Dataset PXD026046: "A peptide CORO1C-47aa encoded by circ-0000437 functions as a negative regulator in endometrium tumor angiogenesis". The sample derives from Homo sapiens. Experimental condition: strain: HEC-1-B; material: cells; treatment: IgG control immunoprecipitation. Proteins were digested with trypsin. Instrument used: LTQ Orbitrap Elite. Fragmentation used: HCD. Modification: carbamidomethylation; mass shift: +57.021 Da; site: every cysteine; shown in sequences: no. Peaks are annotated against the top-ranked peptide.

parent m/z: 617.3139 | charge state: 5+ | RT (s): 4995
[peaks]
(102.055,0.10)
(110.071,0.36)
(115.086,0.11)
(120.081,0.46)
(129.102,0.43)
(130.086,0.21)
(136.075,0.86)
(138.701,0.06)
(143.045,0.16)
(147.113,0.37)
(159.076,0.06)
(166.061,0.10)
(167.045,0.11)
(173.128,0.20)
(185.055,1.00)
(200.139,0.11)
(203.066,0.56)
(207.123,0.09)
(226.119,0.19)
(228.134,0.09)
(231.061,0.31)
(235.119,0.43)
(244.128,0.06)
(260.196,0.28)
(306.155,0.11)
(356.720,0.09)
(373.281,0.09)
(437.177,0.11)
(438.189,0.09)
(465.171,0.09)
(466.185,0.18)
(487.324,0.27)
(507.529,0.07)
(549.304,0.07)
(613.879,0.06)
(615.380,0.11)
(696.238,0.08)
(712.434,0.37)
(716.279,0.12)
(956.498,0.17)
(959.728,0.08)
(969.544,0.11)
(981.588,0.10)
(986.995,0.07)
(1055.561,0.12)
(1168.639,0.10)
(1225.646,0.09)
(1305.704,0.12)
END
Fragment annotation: [(147.113, "y1"), (260.196, "y2"), (373.281, "y3"), (487.324, "y4"), (615.380, "y5"), (712.434, "y6"), (356.720, "y6 2+"), (956.498, "y8"), (1055.561, "y9"), (1305.704, "y11"), (231.061, "b2"), (465.171, "b4"), (696.238, "b6"), (129.102, "y1-H2O"), (130.086, "y1-NH3"), (203.066, "a2"), (437.177, "a4"), (200.139, "internal-NL-CO"), (207.123, "internal-PH-CO"), (226.119, "internal-PQ"), (228.134, "internal-NL"), (235.119, "internal-PH"), (244.128, "internal-DK"), (306.155, "internal-PHA"), (466.185, "internal-PHAC"), (716.279, "internal-PHACYS"), (102.055, "imm(E)"), (110.071, "imm(H)"), (120.081, "imm(F)"), (136.075, "imm(Y)")]
Proposed sequence: DDPHACYSTVFDKLKHLVDEPQNLIK
Confidence in the match: 0.99
Mods: only the fixed ones | Molecular formula: C137H212N36O43S | Monoisotopic mass: 3081.5230 Da | Error: +3.3 ppm | Source protein: Albumin (ALB, P02769) | Protein positions: 387-412 | Organism: Bos taurus | Neutral mass: 3081.533 Da | Order taken from the database: P3-H4, A5-C6, Y7-K15, H16-L17, D19-E20